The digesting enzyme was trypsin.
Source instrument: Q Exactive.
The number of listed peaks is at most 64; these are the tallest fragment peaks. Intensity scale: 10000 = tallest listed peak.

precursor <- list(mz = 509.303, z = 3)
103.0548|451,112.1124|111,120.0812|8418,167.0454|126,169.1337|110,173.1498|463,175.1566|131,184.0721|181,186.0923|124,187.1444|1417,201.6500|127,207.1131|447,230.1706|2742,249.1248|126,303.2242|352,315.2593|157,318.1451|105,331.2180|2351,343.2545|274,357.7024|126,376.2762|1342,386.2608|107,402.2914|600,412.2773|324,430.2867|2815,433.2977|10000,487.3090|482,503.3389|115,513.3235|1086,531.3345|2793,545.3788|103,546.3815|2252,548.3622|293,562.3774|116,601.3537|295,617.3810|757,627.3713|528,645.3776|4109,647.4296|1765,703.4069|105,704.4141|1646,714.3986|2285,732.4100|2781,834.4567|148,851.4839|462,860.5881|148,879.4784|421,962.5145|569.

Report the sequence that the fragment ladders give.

The precursor ion (m/z 509.303, charge 3+) has a neutral mass of 1524.887 Da.

From a start of water plus a proton (19.018), the y ions read from the C-terminal end:
y1 376.2762: +357.2584 = K(+229.16)
y2 433.2977: +57.0215 = G
y3 546.3815: +113.0838 = L/I
y4 647.4296: +101.0481 = T
End of the y ladder to MH+: 878.46 = a gap, left open

Beginning at a proton (1.007), read the b ions from the N-terminus:
b1 331.2180: +330.2107 = T with the terminal +229.16
b2 430.2867: +99.0687 = V
b3 531.3345: +101.0478 = T
b4 645.3776: +114.0431 = N
b5 732.4100: +87.0324 = S
b6 879.4784: +147.0684 = F

The matched sequence, [TMT6plex]-TVTNSFTIGK[TMT6plex], has a theoretical mass of 1524.892 Da. The mass differences alone cannot distinguish L from I.

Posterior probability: 99%
Peak assignments: 120.0812 (F immonium) | 230.1706 (whole tag) | 249.1248 (int FT) | 303.2242 (a1) | 331.2180 (b1) | 376.2762 (y1) | 402.2914 (a2) | 412.2773 (b2-H2O) | 430.2867 (b2) | 433.2977 (y2) | 503.3389 (a3) | 513.3235 (b3-H2O) | 531.3345 (b3) | 546.3815 (y3) | 617.3810 (a4) | 627.3713 (b4-H2O) | 645.3776 (b4) | 647.4296 (y4) | 704.4141 (a5) | 714.3986 (b5-H2O) | 732.4100 (b5) | 851.4839 (a6) | 879.4784 (b6) | 962.5145 (b7-H2O)